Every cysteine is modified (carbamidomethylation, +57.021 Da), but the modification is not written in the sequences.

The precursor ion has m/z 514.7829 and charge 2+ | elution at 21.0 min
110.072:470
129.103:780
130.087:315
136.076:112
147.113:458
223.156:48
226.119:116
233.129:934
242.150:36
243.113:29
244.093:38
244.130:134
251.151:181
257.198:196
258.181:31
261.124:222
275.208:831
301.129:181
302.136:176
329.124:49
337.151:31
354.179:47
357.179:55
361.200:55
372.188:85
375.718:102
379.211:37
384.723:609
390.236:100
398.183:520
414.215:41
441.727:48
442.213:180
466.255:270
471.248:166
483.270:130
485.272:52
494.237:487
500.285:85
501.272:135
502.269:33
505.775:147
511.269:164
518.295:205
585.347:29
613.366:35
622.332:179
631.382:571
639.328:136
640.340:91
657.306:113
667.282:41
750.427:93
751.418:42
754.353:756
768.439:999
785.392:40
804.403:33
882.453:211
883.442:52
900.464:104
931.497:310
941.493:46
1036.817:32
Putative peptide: PYHLQDKK (99%)
Calculated monoisotopic mass: 1027.5451 Da; From protein: Protein AKNAD1 (AKNAD1, Q5T1N1); Residues: 407-414; Measured neutral mass: 1027.551 Da; Residues whose order the peaks leave open: none
Ions assigned:
* 147.11 = y1
* 275.21 = y2
* 390.24 = y3
* 518.30 = y4
* 631.38 = y5
* 768.44 = y6
* 384.72 = y6^2
* 931.50 = y7
* 466.26 = y7^2
* 261.12 = b2
* 398.18 = b3
* 511.27 = b4
* 639.33 = b5
* 754.35 = b6
* 882.45 = b7
* 441.73 = b7^2
* 129.10 = y1-H2O
* 130.09 = y1-NH3
* 257.20 = y2-H2O
* 258.18 = y2-NH3
* 500.29 = y4-H2O
* 501.27 = y4-NH3
* 613.37 = y5-H2O
* 750.43 = y6-H2O
* 751.42 = y6-NH3
* 375.72 = y6-H2O^2
* 243.11 = b2-H2O
* 233.13 = a2
* 483.27 = a4
* 505.78 = parent-H2O^2
* 223.16 = internal HL-CO
* 242.15 = internal LQ
* 244.09 = internal QD
* 244.13 = internal DK
* 251.15 = internal HL
* 301.13 = internal YH
* 357.18 = internal LQD
* 372.19 = internal QDK
* 379.21 = internal HLQ
* 414.22 = internal YHL
* 485.27 = internal LQDK
* 494.24 = internal HLQD
* 110.07 = immonium H
* 136.08 = immonium Y

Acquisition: The sample was sourced from Homo sapiens. The experiment used HCD for fragmentation.